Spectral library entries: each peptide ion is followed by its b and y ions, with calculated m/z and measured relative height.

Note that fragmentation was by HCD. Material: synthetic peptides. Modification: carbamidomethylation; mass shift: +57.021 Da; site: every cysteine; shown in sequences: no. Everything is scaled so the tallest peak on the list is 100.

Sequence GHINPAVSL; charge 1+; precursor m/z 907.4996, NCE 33
(195.088,100) b2
(219.134,4) y2
(308.172,80) b3
(318.202,4) y3
(422.215,98) b4
(486.292,30) y5
(519.267,9) b5
(590.305,32) b6
(600.335,6) y6
(689.373,40) b7
(776.405,7) b8

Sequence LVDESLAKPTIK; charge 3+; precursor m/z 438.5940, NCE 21
(147.113,6) y1
(213.160,12) b2
(260.197,1) y2
(429.276,2) y8++
(458.297,2) y4
(493.798,3) y9++
(551.311,100) y10++
(586.392,1) y5
(600.845,38) y11++
(657.429,3) y6
(857.545,1) y8

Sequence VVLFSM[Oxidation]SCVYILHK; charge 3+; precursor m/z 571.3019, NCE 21
(147.113,1) y1
(199.144,41) b2
(284.172,1) y2
(312.228,7) b3
(337.205,1) y5++
(386.739,1) y6++
(397.256,2) y3
(459.297,1) b4
(466.755,1) y7++
(510.271,1) y8++
(510.340,1) y4
(546.329,1) b5
(583.788,2) y9++
(627.305,14) y10++
(673.403,2) y5
(700.839,27) y11++
(757.381,100) y12++
(772.472,1) y6
(783.396,1) b13++
(806.915,7) y13++
(932.502,1) y7
(940.427,1) b8
(1019.534,1) y8
(1039.495,1) b9
(1166.570,1) y9
(1253.602,1) y10

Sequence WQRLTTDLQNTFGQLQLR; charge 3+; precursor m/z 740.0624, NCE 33
(175.119,27) y1
(288.203,13) y2
(416.262,16) y3
(451.230,20) b7++
(471.246,9) b3
(507.772,6) b8++
(529.346,23) y4
(571.801,7) b9++
(584.330,4) b4
(628.823,5) b10++
(657.404,16) y5
(679.347,4) b11++
(685.378,10) b5
(714.426,100) y6
(786.426,3) b6
(861.494,73) y7
(901.453,87) b7
(952.521,4) y16++
(962.542,30) y8
(1014.537,37) b8
(1016.550,6) y17++
(1076.585,42) y9
(1142.595,24) b9
(1204.643,7) y10
(1256.638,7) b10
(1357.686,4) b11

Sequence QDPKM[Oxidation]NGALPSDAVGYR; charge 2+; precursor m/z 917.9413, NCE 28
(175.119,3) y1
(244.093,2) b2
(338.182,1) y2
(341.146,1) b3
(395.204,6) y3
(469.241,1) b4
(494.272,2) y4
(565.309,12) y5
(616.276,1) b5
(680.336,1) y6
(683.825,1) y13++
(730.319,1) b6
(747.872,3) y14++
(767.368,1) y7
(796.398,100) y15++
(853.912,1) y16++
(858.377,1) b8
(864.421,42) y8
(971.461,2) b9
(977.505,10) y9
(1048.542,4) y10
(1105.564,8) y11
(1219.607,9) y12
(1270.573,1) b12
(1366.642,5) y13
(1440.679,1) b14
(1591.790,1) y15

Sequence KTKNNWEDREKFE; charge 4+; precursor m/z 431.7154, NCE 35
(148.060,100) y1
(179.626,1) b3++
(230.150,34) b2
(236.648,2) b4++
(276.637,8) y4++
(293.669,1) b5++
(295.129,62) y2
(354.687,22) y5++
(358.245,3) b3
(412.201,49) y6++
(434.546,5) b10+++
(472.288,3) b4
(476.722,70) y7++
(498.904,17) y11+++
(508.743,1) b8++
(532.586,38) y12+++
(552.266,12) y4
(569.762,37) y8++
(586.331,2) b5
(626.783,15) y9++
(651.315,13) b10++
(683.805,34) y10++
(708.367,7) y5
(715.363,3) b11++
(747.852,6) y11++
(823.394,15) y6
(952.437,17) y7
(1138.516,6) y8

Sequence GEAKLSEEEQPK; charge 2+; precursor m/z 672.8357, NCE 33
(147.113,18) y1
(187.071,34) b2
(244.166,86) y2
(258.108,16) b3
(372.224,6) y3
(386.203,17) b4
(499.287,38) b5
(501.267,11) y4
(544.285,33) y9++
(579.804,65) y10++
(586.320,10) b6
(630.309,15) y5
(644.325,10) y11++
(715.362,8) b7
(759.352,23) y6
(844.405,13) b8
(846.384,100) y7
(959.468,93) y8
(973.447,9) b9
(1087.563,8) y9
(1101.506,26) b10
(1158.600,8) y10

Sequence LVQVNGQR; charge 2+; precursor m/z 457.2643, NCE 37
(175.119,56) y1
(213.160,21) b2
(303.178,3) y2
(341.218,8) b3
(360.199,18) y3
(474.242,54) y4
(573.310,65) y5
(701.369,100) y6
(800.437,18) y7

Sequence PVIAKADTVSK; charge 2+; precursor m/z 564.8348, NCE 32
(147.113,55) y1
(197.128,100) b2
(234.145,40) y2
(310.213,30) b3
(381.250,21) b4
(434.261,15) y4
(466.774,62) y9++
(516.308,22) y10++
(620.325,40) y6
(748.420,23) y7
(819.457,63) y8
(932.541,73) y9

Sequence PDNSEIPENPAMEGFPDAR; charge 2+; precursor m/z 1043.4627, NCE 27
(175.119,2) y1
(246.156,12) y2
(327.130,8) b3
(458.236,4) y4
(543.205,33) b5
(656.289,24) b6
(662.326,5) y6
(791.368,3) y7
(1090.499,19) y10
(1204.542,3) y11
(1430.637,100) y13
(1543.721,5) y14

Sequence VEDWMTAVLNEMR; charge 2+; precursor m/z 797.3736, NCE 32
(175.119,10) y1
(229.118,16) b2
(306.159,13) y2
(344.145,36) b3
(435.202,6) y3
(530.225,9) b4
(549.245,15) y4
(661.265,2) b5
(662.329,36) y5
(761.397,36) y6
(832.435,41) y7
(933.482,100) y8
(1064.523,57) y9
(1250.602,16) y10
(1365.629,23) y11

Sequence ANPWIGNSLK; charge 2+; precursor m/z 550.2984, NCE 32
(147.113,8) y1
(186.087,20) b2
(260.197,3) y2
(283.140,3) b3
(347.229,3) y3
(409.232,1) y7++
(457.758,100) y8++
(461.272,3) y4
(469.219,2) b4
(514.780,1) y9++
(518.293,44) y5
(582.303,1) b5
(631.377,64) y6
(817.457,37) y7
(914.509,46) y8

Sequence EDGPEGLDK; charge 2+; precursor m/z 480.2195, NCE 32
(147.113,37) y1
(262.140,51) y2
(329.674,31) y6++
(358.185,10) y7++
(375.224,17) y3
(432.245,100) y4
(561.288,27) y5
(658.341,16) y6
(715.362,48) y7
(830.389,14) y8